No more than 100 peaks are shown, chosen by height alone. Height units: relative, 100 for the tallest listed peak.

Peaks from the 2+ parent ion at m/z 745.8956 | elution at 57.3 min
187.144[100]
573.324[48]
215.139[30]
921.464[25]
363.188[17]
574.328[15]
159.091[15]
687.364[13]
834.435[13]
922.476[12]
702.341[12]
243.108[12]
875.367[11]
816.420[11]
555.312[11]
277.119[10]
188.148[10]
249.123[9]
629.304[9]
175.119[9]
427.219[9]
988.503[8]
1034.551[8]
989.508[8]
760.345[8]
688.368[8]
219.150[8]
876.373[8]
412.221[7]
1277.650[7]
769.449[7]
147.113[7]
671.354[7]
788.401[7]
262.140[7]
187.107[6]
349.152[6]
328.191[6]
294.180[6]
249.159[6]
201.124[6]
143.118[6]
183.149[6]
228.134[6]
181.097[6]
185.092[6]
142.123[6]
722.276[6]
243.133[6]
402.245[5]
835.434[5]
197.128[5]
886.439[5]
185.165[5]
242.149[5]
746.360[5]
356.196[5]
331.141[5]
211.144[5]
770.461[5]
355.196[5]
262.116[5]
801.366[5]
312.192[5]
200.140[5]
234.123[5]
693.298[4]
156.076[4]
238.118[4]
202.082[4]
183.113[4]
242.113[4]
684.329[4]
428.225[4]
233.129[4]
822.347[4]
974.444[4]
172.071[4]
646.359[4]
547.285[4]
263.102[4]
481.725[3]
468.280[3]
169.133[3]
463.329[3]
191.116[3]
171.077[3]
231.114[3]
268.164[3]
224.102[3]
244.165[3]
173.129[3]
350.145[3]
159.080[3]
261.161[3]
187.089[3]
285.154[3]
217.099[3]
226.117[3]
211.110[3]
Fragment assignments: 147.113: y1+ | 262.140: y2+ | 363.188: y3+ | 573.324: y5+ | 687.364: y6+ | 834.435: y7+ | 921.464: y8+ | 1034.551: y9+ | 215.139: b2+ | 555.312: y5-H2O+ | 816.420: y7-H2O+ | 197.128: b2-H2O+ | 268.164: b3-H2O+ | 187.144: a2+ | 172.071: internal-GN | 173.129: internal-LS-CO | 183.113: internal-LS-H2O | 183.149: internal-PL-CO | 200.140: internal-NL-CO | 201.124: internal-LS | 211.144: internal-PL | 228.134: internal-NL | 234.123: internal-FN-CO | 242.149: internal-IAG | 243.108: internal-AGN | 262.116: internal-FN | 285.154: internal-GNL | 294.180: internal-PLT-H2O | 312.192: internal-PLT | 331.141: internal-SFN-H2O | 349.152: internal-SFN | 427.219: internal-PLTD | 188.148: a2+ iso1 | 428.225: internal-PLTD iso1 | 574.328: y5+ iso1 | 688.368: y6+ iso1 | 835.434: y7+ iso1
Peptide matches:
1) TIAGNLSFNPLTDK, 0.99
Modifications: none
Chemical formula: C66H107N17O22
Theoretical neutral mass: 1489.7777 Da
Backbone bonds with an ion: 9 of 13
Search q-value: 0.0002
Taxon: Madurella mycetomatis
Residues whose order the peaks leave open: T1-I2, A3-N5, P10-L11

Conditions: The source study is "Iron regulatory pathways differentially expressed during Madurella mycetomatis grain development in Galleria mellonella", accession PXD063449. The origin of the sample is Madurella mycetomatis. Recorded for this sample: strain: MM55; material: mycelia; treatment: iron limitation; time: 7 days; medium: iron-deplete yeast nitrogen base with glucose and glutamine, pH 6.5; extract: SDS lysate, FASP tryptic digest. The proteins underwent trypsin digestion. Note that the data were acquired on Q Exactive with HCD fragmentation.